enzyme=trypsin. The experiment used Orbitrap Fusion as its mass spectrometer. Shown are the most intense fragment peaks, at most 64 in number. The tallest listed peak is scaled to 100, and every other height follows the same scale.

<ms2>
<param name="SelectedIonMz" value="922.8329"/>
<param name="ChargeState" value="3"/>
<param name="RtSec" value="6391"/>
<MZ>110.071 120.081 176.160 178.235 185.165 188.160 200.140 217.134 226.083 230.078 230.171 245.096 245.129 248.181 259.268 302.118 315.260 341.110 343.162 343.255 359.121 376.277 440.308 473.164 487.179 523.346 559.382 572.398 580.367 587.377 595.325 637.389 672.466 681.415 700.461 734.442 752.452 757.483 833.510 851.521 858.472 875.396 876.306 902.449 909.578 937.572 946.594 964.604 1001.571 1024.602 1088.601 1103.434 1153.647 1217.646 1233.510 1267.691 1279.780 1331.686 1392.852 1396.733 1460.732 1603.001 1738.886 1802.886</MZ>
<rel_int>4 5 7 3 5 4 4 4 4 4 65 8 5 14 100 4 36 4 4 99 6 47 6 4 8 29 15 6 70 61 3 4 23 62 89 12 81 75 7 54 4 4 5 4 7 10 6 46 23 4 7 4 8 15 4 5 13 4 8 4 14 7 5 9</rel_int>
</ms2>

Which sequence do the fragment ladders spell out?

The precursor appears at m/z 922.8329 with charge 3+; its neutral mass is 2765.477 Da.

We read the y series from the C-terminus, starting from water plus a proton (19.018):
y1 376.277: +357.259 = K(+229.16)
y2 523.346: +147.069 = F
y3 580.367: +57.021 = G
y4 681.415: +101.048 = T
y5 752.452: +71.037 = A
y6 851.521: +99.069 = V
y7 964.604: +113.083 = L/I
Spacing between the final y ion and MH+: 1801.88 = a gap, left open

b-ion ladder, read starting at the N-terminus, from a single proton (1.007):
b1 343.255: +342.248 = L/I with the terminal +229.16
b2 440.308: +97.053 = P
b3 587.377: +147.069 = F
b4 700.461: +113.084 = L/I
b5 757.483: +57.022 = G
b7 1001.571: +244.088 = a gap that could be D + E, or M(+15.99) + P
b8 1088.601: +87.030 = S
b9 1217.646: +129.045 = E
b10 1331.686: +114.040 = N
b11 1460.732: +129.046 = E
b(n) 1802.886: +342.154 = a gap, left open

These steps get as far as (+229.16)-LPFLG[244.088]SENE[342.154]LVATGFK(+229.16), leaving the gaps open. L stands for leucine or isoleucine, which have the same mass.

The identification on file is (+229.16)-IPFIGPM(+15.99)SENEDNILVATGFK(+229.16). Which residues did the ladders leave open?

244.088 = PM(+15.99) (calculated 244.088)
342.154 = DNI (calculated 342.154)
Its calculated mass is 2765.472 Da, and the precursor gives 2765.477.

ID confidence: near certain
Fragment matches: 120.081: immonium F, 217.134: internal-PF-CO, 230.078: internal-DN, 230.171: whole tag, 245.096: internal-PM(+15.99), 245.129: internal-PF, 302.118: internal-GPM(+15.99), 315.260: a1, 341.110: internal-NED-H2O, 343.162: internal-DNI, 343.255: b1, 359.121: internal-NED, 376.277: y1, 440.308: b2, 473.164: internal-NEDN, 523.346: y2, 559.382: a3, 580.367: y3, 587.377: b3, 672.466: a4, 681.415: y4, 700.461: b4, 734.442: y5-H2O, 752.452: y5, 757.483: b5, 833.510: y6-H2O, 851.521: y6, 937.572: b7-CH4SO, 946.594: y7-H2O, 964.604: y7, 1001.571: b7, 1024.602: b8-CH4SO, 1088.601: b8, 1153.647: b9-CH4SO, 1217.646: b9, 1267.691: b10-CH4SO, 1331.686: b10, 1396.733: b11-CH4SO, 1460.732: b11, 1738.886: b14-CH4SO, 1802.886: b14